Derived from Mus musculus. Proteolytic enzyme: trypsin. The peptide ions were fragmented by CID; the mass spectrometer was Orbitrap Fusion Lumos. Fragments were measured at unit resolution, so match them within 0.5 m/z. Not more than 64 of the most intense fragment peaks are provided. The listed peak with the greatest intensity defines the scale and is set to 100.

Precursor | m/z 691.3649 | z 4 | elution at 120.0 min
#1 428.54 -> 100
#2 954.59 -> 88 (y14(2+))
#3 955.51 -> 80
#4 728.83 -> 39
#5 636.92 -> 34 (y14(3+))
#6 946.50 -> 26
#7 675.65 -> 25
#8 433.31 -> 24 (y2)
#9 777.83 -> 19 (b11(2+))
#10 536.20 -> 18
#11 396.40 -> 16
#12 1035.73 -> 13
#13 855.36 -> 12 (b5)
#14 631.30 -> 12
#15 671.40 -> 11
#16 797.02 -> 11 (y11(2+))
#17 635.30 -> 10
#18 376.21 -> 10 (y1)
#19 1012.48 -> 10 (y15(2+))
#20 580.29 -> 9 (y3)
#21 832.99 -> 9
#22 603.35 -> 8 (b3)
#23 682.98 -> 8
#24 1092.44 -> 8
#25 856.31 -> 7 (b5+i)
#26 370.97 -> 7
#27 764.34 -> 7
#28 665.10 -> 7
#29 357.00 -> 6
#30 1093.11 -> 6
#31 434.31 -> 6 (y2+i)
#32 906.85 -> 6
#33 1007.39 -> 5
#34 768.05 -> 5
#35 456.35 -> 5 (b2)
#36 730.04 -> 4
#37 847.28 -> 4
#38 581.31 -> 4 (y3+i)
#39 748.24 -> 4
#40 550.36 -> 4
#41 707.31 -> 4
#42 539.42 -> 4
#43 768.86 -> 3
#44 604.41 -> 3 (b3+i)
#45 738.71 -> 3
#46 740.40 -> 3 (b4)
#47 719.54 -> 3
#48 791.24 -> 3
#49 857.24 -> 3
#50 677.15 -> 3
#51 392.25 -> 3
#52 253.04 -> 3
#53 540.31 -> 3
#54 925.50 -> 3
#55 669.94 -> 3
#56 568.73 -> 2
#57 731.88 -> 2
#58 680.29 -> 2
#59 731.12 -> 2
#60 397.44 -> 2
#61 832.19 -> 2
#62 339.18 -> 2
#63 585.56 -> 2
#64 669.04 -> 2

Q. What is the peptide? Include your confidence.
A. (tmt)-IIM(ox)HDPFAMRPFFGYNFGK(tmt), probability 99%

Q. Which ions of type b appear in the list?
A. b2, b3, b4, b5 and b11.

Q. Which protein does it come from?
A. Phosphoenolpyruvate carboxykinase, cytosolic [GTP] (Pck1, Q9Z2V4), residues 474 to 492.

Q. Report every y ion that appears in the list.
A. y1, y2, y3, y11, y14 and y15.

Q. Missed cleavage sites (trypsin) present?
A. It has none.